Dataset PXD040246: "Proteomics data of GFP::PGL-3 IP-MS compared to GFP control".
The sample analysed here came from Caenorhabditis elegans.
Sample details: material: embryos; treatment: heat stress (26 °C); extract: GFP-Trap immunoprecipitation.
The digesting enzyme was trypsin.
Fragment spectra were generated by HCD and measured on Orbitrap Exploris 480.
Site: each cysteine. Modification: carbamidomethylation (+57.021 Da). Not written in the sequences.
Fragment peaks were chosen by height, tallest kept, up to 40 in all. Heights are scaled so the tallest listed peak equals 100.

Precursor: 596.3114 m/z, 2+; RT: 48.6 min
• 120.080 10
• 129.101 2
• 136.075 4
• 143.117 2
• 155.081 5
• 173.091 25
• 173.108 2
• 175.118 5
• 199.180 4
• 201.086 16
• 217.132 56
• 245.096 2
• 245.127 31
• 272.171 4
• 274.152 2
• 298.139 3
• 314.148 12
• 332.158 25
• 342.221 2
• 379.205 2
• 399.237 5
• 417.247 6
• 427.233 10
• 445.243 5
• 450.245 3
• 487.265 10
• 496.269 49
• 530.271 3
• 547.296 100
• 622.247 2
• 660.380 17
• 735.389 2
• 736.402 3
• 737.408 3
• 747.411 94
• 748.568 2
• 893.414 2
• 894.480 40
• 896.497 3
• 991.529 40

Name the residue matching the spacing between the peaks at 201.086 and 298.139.
Measured gap 97.053 versus residue mass 97.053: a match to proline (P).

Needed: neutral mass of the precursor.
Evaluating 2 × (m/z − 1.00728) gives 1190.608 Da.

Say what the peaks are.
175.118 [y1 +R], 379.205 [y3 +GF], 450.245 [y4 +A], 547.296 [y5 +P], 274.152 [y5^2], 660.380 [y6 +L], 747.411 [y7 +S], 894.480 [y8 +F], 991.529 [y9 +P], 496.269 [y9^2], 201.086 [b2 +AE], 298.139 [b3 +P], 530.271 [y5-NH3], 487.265 [y9-H2O^2], 173.091 [a2], 217.132 [int(PF-CO)], 245.127 [int(PF)], 314.148 [int(PFS-H2O)], 332.158 [int(PFS)], 445.243 [int(PFSL)], 120.080 [imm(F)]

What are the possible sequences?
  AEPFSLPAGFR (prob. 0.99)

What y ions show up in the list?
y1, y3, y4, y5, y6, y7, y8 and y9.